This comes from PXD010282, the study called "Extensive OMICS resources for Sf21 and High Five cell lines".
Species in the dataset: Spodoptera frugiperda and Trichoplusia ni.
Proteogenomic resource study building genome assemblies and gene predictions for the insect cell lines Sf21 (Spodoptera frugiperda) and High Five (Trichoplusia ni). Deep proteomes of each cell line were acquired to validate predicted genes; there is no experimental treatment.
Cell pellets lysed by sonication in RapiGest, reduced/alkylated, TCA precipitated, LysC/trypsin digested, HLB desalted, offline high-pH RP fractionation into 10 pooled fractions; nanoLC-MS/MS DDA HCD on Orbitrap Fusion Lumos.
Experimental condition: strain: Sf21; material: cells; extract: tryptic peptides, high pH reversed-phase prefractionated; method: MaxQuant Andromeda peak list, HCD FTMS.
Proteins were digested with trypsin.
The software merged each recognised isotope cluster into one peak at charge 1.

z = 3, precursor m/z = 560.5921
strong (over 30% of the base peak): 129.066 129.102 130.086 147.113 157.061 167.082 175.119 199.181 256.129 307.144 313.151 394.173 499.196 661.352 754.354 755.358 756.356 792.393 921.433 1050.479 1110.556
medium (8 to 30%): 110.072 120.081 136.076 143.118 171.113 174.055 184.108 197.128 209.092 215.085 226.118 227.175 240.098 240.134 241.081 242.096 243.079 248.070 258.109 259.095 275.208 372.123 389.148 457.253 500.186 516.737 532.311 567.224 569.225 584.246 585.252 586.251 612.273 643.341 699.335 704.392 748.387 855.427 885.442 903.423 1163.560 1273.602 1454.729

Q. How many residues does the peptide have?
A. Number of residues: 13.

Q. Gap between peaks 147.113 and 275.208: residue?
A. Between the peaks lies a gap of 128.095, matching lysine (K), for which the residue mass is 128.095.

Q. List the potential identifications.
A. QMEQIEEMEEQKK 0.99

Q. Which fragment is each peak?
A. 129.102 -> y(1)-H2O | 130.086 -> y(1)-NH3 | 147.113 -> y(1) | 242.096 -> b(2)-H2O | 243.079 -> b(2)-NH3 | 275.208 -> y(2) | 372.123 -> b(3)-NH3 | 389.148 -> b(3) | 499.196 -> b(4)-H2O | 500.186 -> b(4)-NH3 | 516.737 -> y(8)-H2O++ | 532.311 -> y(4) | 643.341 -> y(5)-H2O | 661.352 -> y(5) | 792.393 -> y(6) | 903.423 -> y(7)-H2O | 921.433 -> y(7) | 1050.479 -> y(8) | 1163.560 -> y(9) | 1273.602 -> y(10)-H2O